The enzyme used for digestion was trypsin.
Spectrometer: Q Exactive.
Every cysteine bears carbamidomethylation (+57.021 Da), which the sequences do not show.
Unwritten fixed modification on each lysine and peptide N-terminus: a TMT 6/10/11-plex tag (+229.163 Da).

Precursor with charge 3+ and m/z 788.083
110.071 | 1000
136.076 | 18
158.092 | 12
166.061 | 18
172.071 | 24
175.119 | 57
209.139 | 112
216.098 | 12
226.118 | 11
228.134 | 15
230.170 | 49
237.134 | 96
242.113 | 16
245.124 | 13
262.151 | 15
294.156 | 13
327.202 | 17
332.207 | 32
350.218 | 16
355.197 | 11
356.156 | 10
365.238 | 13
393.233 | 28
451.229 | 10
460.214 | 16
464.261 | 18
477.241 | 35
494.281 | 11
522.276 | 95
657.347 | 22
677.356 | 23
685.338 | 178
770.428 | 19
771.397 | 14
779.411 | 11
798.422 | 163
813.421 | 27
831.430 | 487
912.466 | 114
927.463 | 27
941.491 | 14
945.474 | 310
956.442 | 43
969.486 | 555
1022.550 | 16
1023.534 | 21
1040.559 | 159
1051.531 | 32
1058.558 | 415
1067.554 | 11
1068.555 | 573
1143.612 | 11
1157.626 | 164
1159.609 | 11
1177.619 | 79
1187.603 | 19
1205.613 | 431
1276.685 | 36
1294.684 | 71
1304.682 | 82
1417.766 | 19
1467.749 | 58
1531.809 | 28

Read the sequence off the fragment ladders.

Precursor neutral mass is 2361.227 Da (m/z 788.083, charge state 3+).

y series, read from the C-terminus, starting from water plus a proton (19.018):
y1 175.119: +156.101 = R
y2 262.151: +87.032 = S
y4 477.241: +215.090 = a gap consistent with N + T, or Q + S
y6 677.356: +200.115 = a gap consistent with L/I + S, or T + V
y8 831.430: +154.074 = a gap consistent with G + P
y9 945.474: +114.044 = N
y10 1058.558: +113.084 = L/I
y11 1157.626: +99.068 = V
y12 1294.684: +137.058 = H
From the last y ion to the intact peptide (MH+): 1067.55 = an unread stretch

b-ion ladder, read starting at the N-terminus, from a single proton (1.007):
b1 393.233: +392.226 = Y with the terminal +229.16
b2 522.276: +129.043 = E
b3 685.338: +163.062 = Y
b4 798.422: +113.084 = L/I
b5 912.466: +114.044 = N
b6 969.486: +57.020 = G
b7 1068.555: +99.069 = V
b8 1205.613: +137.058 = H
b9 1304.682: +99.069 = V
b10 1417.766: +113.084 = L/I
b11 1531.809: +114.043 = N

Combined: YEYLNGVHVLN[154.074 Da][200.115 Da][215.090 Da]SR. These steps give only the mass of each gap. Read L as L or I.

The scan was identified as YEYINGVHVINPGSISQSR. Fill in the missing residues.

154.074: PG, 154.074 by calculation
200.115: SI, 200.116 by calculation
215.090: SQ, 215.091 by calculation
Peptide mass: 2361.228 Da (calculated).

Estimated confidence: 99%
Explained peaks:
- H immonium, 110.07
- Y immonium, 136.08
- y_1-NH3, 158.09
- int NG, 172.07
- y_1, 175.12
- int VH-CO, 209.14
- int SQ, 216.10
- int IN, 228.13
- whole tag, 230.17
- int VH, 237.13
- int PGS, 242.11
- y_2-NH3, 245.12
- y_2, 262.15
- int GVH, 294.16
- int VIN, 327.20
- int HVI, 350.22
- int PGSI, 355.20
- int NPGS, 356.16
- a_1, 365.24
- b_1, 393.23
- y_4-NH3, 460.21
- int HVIN, 464.26
- y_4, 477.24
- a_2, 494.28
- b_2, 522.28
- a_3, 657.35
- y_6, 677.36
- b_3, 685.34
- a_4, 770.43
- b_4, 798.42
- y_8-H2O, 813.42
- y_8, 831.43
- b_5, 912.47
- y_9-H2O, 927.46
- a_6, 941.49
- y_9, 945.47
- b_6, 969.49
- a_7, 1040.56
- b_7-NH3, 1051.53
- y_10, 1058.56
- b_7, 1068.56
- y_11, 1157.63
- a_8, 1177.62
- b_8-H2O, 1187.60
- b_8, 1205.61
- y_12-H2O, 1276.69
- y_12, 1294.68
- b_9, 1304.68
- b_10, 1417.77
- b_11, 1531.81